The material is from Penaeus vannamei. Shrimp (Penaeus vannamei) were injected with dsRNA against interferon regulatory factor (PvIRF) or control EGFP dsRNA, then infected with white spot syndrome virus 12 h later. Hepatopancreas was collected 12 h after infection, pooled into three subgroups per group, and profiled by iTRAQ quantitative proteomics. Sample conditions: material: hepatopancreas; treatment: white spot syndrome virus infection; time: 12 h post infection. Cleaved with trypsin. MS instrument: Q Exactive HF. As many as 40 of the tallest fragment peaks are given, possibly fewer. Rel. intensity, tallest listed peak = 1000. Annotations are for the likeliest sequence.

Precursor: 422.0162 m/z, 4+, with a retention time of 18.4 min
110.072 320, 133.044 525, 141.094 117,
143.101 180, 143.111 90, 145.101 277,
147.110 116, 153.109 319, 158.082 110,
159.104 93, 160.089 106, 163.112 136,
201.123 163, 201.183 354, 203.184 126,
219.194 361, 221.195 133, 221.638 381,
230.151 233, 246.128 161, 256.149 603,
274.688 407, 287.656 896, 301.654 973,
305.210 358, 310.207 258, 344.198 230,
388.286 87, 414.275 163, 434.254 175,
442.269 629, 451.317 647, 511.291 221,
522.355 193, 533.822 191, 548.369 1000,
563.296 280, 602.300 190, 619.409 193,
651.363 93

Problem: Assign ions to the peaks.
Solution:
451.317,y1 +K(+304.21)
522.355,y2 +A
619.409,y3 +P
310.207,y3²⁺
434.254,b1 +(+304.21)-E
563.296,b2 +E
533.822,b4²⁺ +AK(+304.21)
305.210,tag ion

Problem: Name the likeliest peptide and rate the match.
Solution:
#1 (+304.21)-EEAK(+304.21)PAK(+304.21)	0.99

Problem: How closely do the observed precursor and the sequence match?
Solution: The mass error is +4.1 ppm, as the calculated m/z is 422.0145.

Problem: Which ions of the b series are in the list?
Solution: b1, b2 and b4.

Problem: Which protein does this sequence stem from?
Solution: Putative late histone H1-like (C7M84_017242, A0A3R7SKK6), residues 102 to 108.